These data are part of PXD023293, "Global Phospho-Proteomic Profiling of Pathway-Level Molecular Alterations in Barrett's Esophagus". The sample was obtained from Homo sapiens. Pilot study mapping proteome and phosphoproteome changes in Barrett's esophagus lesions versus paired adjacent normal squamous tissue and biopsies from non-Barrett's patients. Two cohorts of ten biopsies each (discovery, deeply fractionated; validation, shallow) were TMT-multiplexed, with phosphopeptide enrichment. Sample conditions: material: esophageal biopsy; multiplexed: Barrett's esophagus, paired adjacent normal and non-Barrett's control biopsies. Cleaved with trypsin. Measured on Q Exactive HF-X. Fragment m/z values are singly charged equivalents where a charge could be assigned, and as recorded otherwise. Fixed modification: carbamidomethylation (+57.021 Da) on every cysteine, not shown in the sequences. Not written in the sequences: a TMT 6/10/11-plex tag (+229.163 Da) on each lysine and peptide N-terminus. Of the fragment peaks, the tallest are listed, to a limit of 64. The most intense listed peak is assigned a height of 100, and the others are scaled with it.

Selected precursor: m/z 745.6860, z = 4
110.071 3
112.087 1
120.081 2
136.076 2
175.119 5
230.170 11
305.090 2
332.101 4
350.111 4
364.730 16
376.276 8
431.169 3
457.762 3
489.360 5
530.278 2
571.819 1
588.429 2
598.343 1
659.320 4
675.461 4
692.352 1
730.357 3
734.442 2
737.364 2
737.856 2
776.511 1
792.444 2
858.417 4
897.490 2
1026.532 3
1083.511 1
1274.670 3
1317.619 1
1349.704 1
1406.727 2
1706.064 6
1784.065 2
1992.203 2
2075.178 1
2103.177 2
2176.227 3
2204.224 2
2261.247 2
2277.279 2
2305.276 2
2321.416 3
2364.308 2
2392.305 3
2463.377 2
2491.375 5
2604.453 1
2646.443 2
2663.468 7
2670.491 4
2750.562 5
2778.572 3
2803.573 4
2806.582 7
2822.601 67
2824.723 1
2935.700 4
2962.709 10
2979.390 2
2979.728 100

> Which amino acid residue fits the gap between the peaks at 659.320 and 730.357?
The gap equals 71.037 and corresponds to alanine (A), which has a residue mass of 71.037.

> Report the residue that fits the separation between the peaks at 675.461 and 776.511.
gap=101.050; residue=threonine (T); residue mass=101.048

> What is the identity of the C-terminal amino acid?
Lysine, symbol K.

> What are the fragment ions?
  376.28 y1 +K
  489.36 y2 +I
  588.43 y3 +V
  675.46 y4 +S
  776.51 y5 +T
  1706.06 y11
  2321.42 y16
  530.28 b3 +GNE
  659.32 b4 +E
  730.36 b5 +A
  858.42 b6 +Q
  1274.67 b9 +IFR
  2103.18 b14
  2204.22 b15 +T
  2305.28 b16 +T
  2392.31 b17 +S
  2491.38 b18 +V
  2604.45 b19 +I
  1992.20 y13-NH3
  2075.18 a14
  2176.23 a15
  2277.28 a16
  2364.31 a17
  2463.38 a18
  2979.73 parent
  112.09 imm R-NH3
  120.08 imm F
  230.17 intact tag

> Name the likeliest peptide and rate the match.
{"GNEEAQIFRPLKFNTTSVIK": 0.99}

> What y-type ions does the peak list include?
y1, y2, y3, y4, y5, y11 and y16.

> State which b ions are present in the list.
b3, b4, b5, b6, b9, b14, b15, b16, b17, b18 and b19.

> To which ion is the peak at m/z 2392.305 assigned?
m/z 2392.305 is labelled b17, which refers to the first 17 residues (GNEEAQIFRPLKFNTTS), charge 1+.

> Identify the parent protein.
116 kDa U5 small nuclear ribonucleoprotein component (EFTUD2, Q15029), residues 570 to 589.